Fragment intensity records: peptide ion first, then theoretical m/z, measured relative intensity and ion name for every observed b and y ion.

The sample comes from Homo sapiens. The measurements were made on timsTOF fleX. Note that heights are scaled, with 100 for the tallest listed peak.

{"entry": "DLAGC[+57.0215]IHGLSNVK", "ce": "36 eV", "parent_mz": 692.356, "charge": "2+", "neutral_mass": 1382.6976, "ions": [[937.456,32,"b9"],[1024.488,100,"b10"],[1027.535,87,"y9"],[1084.557,62,"y10"],[1138.531,49,"b11"],[1155.594,22,"y11"],[1237.599,11,"b12"]]}

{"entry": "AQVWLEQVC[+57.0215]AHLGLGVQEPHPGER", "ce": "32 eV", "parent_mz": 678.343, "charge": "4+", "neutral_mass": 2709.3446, "ions": [[878.931,78,"y16++"],[928.465,100,"y17++"],[949.449,67,"y8"],[992.495,84,"y18++"],[1057.016,51,"y19++"]]}

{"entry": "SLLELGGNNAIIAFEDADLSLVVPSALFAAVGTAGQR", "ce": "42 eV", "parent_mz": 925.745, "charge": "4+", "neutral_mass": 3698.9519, "ions": [[589.305,100,"y6"],[872.491,68,"y18++"],[969.500,16,"b10"],[977.516,56,"y10"],[986.547,48,"y20++"],[1082.584,38,"b11"],[1345.722,83,"y14"]]}

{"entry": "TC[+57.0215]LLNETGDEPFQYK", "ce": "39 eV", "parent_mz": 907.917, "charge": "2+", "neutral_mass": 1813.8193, "ions": [[811.398,57,"y6"],[889.408,87,"b8"],[926.425,40,"y7"],[983.447,96,"y8"],[1004.435,26,"b9"],[1084.495,79,"y9"],[1133.478,100,"b10"],[1213.537,85,"y10"]]}

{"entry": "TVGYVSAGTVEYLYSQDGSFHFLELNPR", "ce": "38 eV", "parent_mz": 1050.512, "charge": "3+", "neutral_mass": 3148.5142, "ions": [[888.494,61,"y7"],[905.431,56,"y15++"],[935.483,33,"b10"],[1025.553,27,"y8"],[1064.526,15,"b11"],[1108.026,68,"y18++"],[1157.561,47,"y19++"],[1316.675,100,"y11"]]}

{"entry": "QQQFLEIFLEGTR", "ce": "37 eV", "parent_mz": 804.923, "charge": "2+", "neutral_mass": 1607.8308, "ions": [[835.467,56,"y7"],[964.510,100,"y8"],[1034.531,69,"b8"],[1077.594,66,"y9"],[1147.615,39,"b9"]]}

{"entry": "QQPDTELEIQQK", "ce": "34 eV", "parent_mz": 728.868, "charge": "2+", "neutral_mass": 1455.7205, "ions": [[812.378,15,"b7"],[887.483,10,"y7"],[941.421,38,"b8"],[988.531,32,"y8"],[1103.558,49,"y9"],[1200.611,100,"y10"]]}

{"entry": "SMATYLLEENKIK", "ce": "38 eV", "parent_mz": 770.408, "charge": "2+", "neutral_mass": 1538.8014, "ions": [[388.292,19,"y3"],[873.504,100,"y7"],[986.588,62,"y8"],[1038.481,40,"b9"],[1149.651,90,"y9"],[1152.524,48,"b10"]]}

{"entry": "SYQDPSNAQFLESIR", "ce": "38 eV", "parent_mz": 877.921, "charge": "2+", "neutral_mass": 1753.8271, "ions": [[863.353,96,"b8"],[892.489,23,"y7"],[963.526,96,"y8"],[991.412,21,"b9"],[1077.569,100,"y9"],[1164.601,85,"y10"],[1261.654,23,"y11"]]}

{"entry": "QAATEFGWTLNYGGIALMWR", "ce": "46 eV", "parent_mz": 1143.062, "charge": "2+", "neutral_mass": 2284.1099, "ions": [[846.465,71,"y7"],[891.400,80,"b8"],[903.487,96,"y8"],[992.447,100,"b9"],[1066.550,95,"y9"],[1105.531,59,"b10"],[1180.593,43,"y10"]]}

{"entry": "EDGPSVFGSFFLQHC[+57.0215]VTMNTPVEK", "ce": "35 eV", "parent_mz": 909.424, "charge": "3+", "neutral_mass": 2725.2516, "ions": [[486.183,60,"b5"],[732.320,36,"b7"],[854.875,49,"b15++"],[904.409,90,"b16++"],[919.455,36,"y8"],[925.950,27,"y15++"],[969.466,36,"y16++"],[997.977,100,"y17++"],[1018.524,28,"y9"],[1023.442,38,"b10"],[1071.511,24,"y18++"],[1170.510,8,"b11"],[1178.554,8,"y10"]]}